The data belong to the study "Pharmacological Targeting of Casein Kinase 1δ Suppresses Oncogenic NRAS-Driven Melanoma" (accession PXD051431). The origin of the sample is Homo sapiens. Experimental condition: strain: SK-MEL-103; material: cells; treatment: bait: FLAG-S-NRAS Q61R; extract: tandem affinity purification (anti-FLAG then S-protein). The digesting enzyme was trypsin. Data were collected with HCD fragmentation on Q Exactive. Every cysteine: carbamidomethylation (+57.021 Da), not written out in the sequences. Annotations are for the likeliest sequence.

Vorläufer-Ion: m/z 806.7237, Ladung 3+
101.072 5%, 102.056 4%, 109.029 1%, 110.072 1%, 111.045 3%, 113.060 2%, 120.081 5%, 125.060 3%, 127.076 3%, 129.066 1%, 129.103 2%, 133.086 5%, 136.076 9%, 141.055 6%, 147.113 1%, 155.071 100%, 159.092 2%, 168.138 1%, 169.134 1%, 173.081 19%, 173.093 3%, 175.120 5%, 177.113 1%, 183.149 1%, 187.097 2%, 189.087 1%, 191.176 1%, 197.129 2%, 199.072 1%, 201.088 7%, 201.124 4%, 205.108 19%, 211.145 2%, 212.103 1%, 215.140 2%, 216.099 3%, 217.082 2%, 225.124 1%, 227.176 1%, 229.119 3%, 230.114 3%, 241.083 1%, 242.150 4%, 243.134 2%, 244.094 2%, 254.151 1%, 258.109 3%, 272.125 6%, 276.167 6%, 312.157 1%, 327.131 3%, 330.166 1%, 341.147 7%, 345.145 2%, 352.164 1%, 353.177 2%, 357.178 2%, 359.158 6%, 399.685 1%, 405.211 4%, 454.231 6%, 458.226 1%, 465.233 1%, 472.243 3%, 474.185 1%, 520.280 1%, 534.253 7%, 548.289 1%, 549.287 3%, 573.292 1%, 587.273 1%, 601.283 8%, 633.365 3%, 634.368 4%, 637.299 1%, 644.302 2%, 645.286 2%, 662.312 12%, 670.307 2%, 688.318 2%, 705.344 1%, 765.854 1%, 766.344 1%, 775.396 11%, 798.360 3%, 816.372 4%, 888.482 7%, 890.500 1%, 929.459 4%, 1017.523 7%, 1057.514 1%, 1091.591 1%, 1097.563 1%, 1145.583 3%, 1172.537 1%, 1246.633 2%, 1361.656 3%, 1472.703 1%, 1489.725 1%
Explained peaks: -
What it could be: unknown
Neutral mass: 2417.149 Da